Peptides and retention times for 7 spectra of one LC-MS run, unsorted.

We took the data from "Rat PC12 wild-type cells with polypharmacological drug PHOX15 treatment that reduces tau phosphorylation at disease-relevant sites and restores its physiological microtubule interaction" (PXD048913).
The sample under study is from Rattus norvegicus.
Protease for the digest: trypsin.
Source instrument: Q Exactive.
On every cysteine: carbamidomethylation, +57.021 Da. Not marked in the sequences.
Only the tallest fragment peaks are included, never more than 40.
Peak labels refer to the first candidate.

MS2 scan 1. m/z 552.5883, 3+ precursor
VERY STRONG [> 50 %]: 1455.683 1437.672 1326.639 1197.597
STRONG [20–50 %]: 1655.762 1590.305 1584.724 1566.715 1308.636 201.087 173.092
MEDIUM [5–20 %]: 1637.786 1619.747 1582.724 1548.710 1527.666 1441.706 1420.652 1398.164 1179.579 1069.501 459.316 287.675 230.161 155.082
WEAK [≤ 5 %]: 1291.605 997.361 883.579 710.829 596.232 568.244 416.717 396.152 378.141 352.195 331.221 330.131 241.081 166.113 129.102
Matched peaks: [(459.316, "y3 +RRK"), (230.161, "y3^2+"), (287.675, "y4^2+ +D"), (352.195, "y5^2+ +E"), (416.717, "y6^2+ +E"), (1197.597, "y9 +HVE"), (1326.639, "y10 +E"), (1455.683, "y11 +E"), (1584.724, "y12 +E"), (201.087, "b2 +AE"), (330.131, "b3 +E"), (596.232, "b5 +EH"), (129.102, "y1-18"), (1179.579, "y9-18"), (1308.636, "y10-18"), (1437.672, "y11-18"), (1566.715, "y12-18"), (173.092, "a2"), (1655.762, "prec"), (378.141, "internal EEH-18"), (396.152, "internal EEH")]
Peptide call: AEEEHVEEEDRRK (90%)
RT: 33.0 min

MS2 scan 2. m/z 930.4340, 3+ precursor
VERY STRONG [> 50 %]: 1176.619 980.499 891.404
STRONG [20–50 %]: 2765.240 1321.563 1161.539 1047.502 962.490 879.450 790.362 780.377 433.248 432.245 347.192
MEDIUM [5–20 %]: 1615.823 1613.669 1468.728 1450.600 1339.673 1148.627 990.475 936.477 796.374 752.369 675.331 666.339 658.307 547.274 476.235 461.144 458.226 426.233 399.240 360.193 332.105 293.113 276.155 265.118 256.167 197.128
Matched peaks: [(276.155, "y2 +EK"), (347.192, "y3 +A"), (476.235, "y4 +E"), (547.274, "y5 +A"), (675.331, "y6 +Q"), (790.362, "y7 +D"), (891.404, "y8 +T"), (990.475, "y9 +V"), (1047.502, "y10 +G"), (1161.539, "y11 +N"), (1321.563, "y12 +C"), (1450.600, "y13 +E"), (1613.669, "y14 +Y"), (256.167, "b3 +AIA"), (666.339, "b6 +LCH"), (780.377, "b7 +N"), (879.450, "b8 +V"), (980.499, "b9 +T"), (1176.619, "b11 +PV"), (1339.673, "b12 +Y"), (1468.728, "b13 +E"), (458.226, "y4-18"), (658.307, "y6-17"), (962.490, "b9-18"), (1148.627, "a11"), (197.128, "internal PV"), (265.118, "internal YE-28"), (293.113, "internal YE"), (332.105, "internal CNG"), (360.193, "internal PVY"), (461.144, "internal ECNG")]
Peptide call: AIALCHNVTPVYECNGVTDQAEAEK (99%)
RT: 86.0 min

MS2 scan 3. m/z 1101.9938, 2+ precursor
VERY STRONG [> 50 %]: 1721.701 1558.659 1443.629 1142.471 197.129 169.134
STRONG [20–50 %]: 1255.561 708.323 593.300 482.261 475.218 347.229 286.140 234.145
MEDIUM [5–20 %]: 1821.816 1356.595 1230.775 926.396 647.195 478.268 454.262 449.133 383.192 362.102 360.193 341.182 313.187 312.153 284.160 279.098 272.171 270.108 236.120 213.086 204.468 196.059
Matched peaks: [(234.145, "y2 +SK"), (347.229, "y3 +L"), (478.268, "y4 +M"), (593.300, "y5 +D"), (708.323, "y6 +D"), (926.396, "y8 +SM"), (1142.471, "y10 +SE"), (1255.561, "y11 +I"), (1356.595, "y12 +T"), (1443.629, "y13 +S"), (1558.659, "y14 +D"), (286.140, "b3 +LGD"), (383.192, "b4 +P"), (482.261, "b5 +V"), (169.134, "internal PV-28"), (197.129, "internal PV"), (213.086, "internal DP"), (270.108, "internal GDP"), (279.098, "internal YD"), (312.153, "internal DPV"), (360.193, "internal PVY"), (362.102, "internal MDD"), (449.133, "internal SMDD"), (475.218, "internal DPVY")]
Peptide call: LGDPVYDSTISESMDDMLSK (99%)
RT: 118.3 min

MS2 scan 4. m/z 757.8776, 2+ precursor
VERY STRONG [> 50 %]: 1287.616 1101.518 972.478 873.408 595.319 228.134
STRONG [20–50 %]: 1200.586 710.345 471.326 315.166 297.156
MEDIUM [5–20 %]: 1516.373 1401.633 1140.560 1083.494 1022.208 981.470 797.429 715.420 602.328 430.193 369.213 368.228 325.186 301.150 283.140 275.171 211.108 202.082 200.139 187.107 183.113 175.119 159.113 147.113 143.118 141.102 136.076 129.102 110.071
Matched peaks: [(175.119, "y1 +R"), (595.319, "y5"), (710.345, "y6 +D"), (873.408, "y7 +Y"), (972.478, "y8 +V"), (1101.518, "y9 +E"), (1200.586, "y10 +V"), (1287.616, "y11 +S"), (228.134, "b2 +IN"), (315.166, "b3 +S"), (211.108, "b2-17"), (297.156, "b3-18"), (200.139, "a2"), (159.113, "internal SV-28"), (187.107, "internal SV"), (202.082, "internal NS"), (283.140, "internal NSV-18"), (301.150, "internal NSV"), (430.193, "internal NSVE"), (136.076, "immonium Y")]
Peptide call: INSVEVYDGTVYR (99%)
RT: 87.8 min

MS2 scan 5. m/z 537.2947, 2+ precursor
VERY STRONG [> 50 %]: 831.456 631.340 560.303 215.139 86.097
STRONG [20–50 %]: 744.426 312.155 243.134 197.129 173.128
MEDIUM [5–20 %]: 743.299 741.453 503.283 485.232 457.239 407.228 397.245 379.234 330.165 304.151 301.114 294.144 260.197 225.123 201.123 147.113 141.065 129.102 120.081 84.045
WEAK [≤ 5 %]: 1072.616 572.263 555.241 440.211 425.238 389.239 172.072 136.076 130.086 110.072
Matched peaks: [(147.113, "y1 +K"), (260.197, "y2 +L"), (389.239, "y3 +E"), (503.283, "y4 +N"), (560.303, "y5 +G"), (631.340, "y6 +A"), (744.426, "y7 +L"), (831.456, "y8 +S"), (243.134, "b2 +EL"), (330.165, "b3 +S"), (129.102, "y1-18"), (130.086, "y1-17"), (407.228, "y8-18^2+"), (225.123, "b2-18"), (312.155, "b3-18"), (425.238, "b4-18"), (215.139, "a2"), (172.072, "internal GN"), (173.128, "internal LS-28"), (201.123, "internal LS"), (301.114, "internal GNE"), (84.045, "immonium E-18"), (86.097, "immonium L/I")]
Peptide call: ELSLAGNELK (99%)
RT: 83.3 min

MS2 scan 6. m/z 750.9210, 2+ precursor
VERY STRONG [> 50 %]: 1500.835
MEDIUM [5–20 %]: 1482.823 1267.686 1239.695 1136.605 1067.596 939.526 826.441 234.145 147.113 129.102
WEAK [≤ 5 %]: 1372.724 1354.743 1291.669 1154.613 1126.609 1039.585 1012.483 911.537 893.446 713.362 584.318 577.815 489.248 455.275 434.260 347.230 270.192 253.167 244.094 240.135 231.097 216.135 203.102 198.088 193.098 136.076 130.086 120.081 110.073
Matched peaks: [(147.113, "y1 +K"), (234.145, "y2 +S"), (347.230, "y3 +L"), (434.260, "y4 +S"), (270.192, "b2 +LR"), (455.275, "b4 +QG"), (584.318, "b5 +E"), (713.362, "b6 +E"), (826.441, "b7 +L"), (939.526, "b8 +L"), (1067.596, "b9 +Q"), (1154.613, "b10 +S"), (577.815, "b10^2+"), (1267.686, "b11 +L"), (1354.743, "b12 +S"), (129.102, "y1-18"), (130.086, "y1-17"), (216.135, "y2-18"), (253.167, "b2-17"), (1136.605, "b10-18"), (911.537, "a8"), (1039.585, "a9"), (1500.835, "prec")]
Peptide call: LRQGEELLQSLSK (99%)
RT: 85.0 min

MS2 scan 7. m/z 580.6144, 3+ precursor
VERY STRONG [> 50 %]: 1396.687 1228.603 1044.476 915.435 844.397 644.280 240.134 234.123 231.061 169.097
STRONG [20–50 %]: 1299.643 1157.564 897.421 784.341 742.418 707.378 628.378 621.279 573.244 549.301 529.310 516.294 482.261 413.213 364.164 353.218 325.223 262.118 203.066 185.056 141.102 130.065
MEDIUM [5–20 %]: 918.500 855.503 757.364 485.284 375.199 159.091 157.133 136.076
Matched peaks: [(413.213, "y3 +HEK"), (573.244, "y4 +C"), (644.280, "y5 +A"), (757.364, "y6 +I"), (844.397, "y7 +S"), (915.435, "y8 +A"), (1044.476, "y9 +E"), (1157.564, "y10 +L"), (1228.603, "y11 +A"), (1299.643, "y12 +A"), (1396.687, "y13 +P"), (231.061, "b2 +DD"), (897.421, "y8-18"), (203.066, "a2"), (141.102, "internal PA-28"), (169.097, "internal PA"), (240.134, "internal PAA"), (353.218, "internal LPAA"), (482.261, "internal PAALE")]
Peptide call: DDLPAALEASIACHEK (99%)
RT: 101.0 min